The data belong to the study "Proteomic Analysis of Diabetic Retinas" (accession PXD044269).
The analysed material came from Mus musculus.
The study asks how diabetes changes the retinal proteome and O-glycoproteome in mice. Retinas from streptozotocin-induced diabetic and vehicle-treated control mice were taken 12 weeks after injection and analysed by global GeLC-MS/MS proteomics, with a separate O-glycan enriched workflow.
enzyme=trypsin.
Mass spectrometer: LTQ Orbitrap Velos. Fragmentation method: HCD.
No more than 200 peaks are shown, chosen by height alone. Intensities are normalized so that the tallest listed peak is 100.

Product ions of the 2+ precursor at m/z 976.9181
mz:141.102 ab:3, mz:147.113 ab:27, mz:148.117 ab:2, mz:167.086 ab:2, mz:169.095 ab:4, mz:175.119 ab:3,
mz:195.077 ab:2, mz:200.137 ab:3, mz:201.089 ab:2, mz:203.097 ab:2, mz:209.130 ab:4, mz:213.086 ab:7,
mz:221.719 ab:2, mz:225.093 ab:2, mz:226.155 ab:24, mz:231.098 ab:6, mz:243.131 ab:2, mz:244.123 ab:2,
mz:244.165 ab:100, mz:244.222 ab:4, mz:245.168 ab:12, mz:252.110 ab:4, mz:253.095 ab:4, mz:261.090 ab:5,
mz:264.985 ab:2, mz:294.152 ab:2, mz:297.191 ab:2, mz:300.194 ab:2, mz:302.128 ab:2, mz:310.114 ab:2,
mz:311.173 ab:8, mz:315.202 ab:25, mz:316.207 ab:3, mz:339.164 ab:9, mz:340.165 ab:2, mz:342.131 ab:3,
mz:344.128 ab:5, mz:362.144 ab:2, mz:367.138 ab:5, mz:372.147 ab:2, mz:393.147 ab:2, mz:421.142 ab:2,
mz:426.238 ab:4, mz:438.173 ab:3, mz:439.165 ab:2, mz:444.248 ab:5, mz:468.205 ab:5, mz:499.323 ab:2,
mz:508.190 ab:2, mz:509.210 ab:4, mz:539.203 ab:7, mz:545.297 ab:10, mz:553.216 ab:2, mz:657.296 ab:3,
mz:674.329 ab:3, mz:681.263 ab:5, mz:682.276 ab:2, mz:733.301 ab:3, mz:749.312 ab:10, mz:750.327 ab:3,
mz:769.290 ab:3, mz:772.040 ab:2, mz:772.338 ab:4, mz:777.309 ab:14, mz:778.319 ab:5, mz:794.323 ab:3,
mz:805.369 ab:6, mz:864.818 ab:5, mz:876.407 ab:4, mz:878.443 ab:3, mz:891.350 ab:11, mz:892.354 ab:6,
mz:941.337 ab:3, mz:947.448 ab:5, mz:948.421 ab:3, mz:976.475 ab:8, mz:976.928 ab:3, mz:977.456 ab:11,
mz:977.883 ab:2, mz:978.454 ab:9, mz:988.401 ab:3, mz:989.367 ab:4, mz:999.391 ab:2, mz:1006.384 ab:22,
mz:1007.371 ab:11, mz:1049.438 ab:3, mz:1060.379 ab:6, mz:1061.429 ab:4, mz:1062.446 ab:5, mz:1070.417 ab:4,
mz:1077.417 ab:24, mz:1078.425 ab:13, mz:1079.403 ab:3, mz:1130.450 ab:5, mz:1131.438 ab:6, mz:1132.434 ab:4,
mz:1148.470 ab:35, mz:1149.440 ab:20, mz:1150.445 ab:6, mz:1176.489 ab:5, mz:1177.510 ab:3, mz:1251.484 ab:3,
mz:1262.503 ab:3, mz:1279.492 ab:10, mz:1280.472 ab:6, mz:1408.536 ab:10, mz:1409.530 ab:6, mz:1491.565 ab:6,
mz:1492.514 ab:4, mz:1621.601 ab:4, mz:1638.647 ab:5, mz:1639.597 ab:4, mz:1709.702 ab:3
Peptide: [-17.0265]-QNLEGDHNDAAMETEAPK
ID confidence: almost certain, 99%
PTMs: cyclisation to pyroglutamate on the N-terminus
Elemental formula: C79H121N23O33S
Calculated monoisotopic mass: 1951.8218 Da
Precursor error: -0.1 ppm
Intensity explained: 67%
Source protein: Heat shock 70 kDa protein 4L (Hspa4l, P48722)
Protein positions: 501-518
Protein's organism: Mus musculus
Measured neutral mass: 1951.822 Da
Fragment ions:
internal-AP-CO: 141.102
y1: 147.113
y1+i: 148.117
internal-AP: 169.095
internal-EA: 201.089
internal-ET-H2O: 213.086
y2-H2O: 226.155
internal-ET: 231.098
internal-LE: 243.131
y2: 244.165
y2+i: 245.168
internal-HN: 252.110
internal-ME: 261.090
y3-H2O: 297.191
internal-GDH: 310.114
a3: 311.173
y3: 315.202
y3+i: 316.207
b3: 339.164
b3+i: 340.165
internal-DHN: 367.138
y4-H2O: 426.238
internal-HNDA: 438.173
y4: 444.248
b4: 468.205
y5: 545.297
y12²⁺: 657.296
y6: 674.329
b7: 777.309
b7+i: 778.319
y7: 805.369
y8: 876.407
b8: 891.350
b8+i: 892.354
y9: 947.448
b9-NH3: 989.367
b9: 1006.384
b10-NH3: 1060.379
b10: 1077.417
b10+i: 1078.425
b11-H2O: 1130.450
b11-NH3: 1131.438
b11-NH3+i: 1132.434
b11: 1148.470
b12: 1279.492
b13: 1408.536
b13+i: 1409.530
b14-H2O: 1491.565
b15-NH3: 1621.601
b15: 1638.647
b16: 1709.702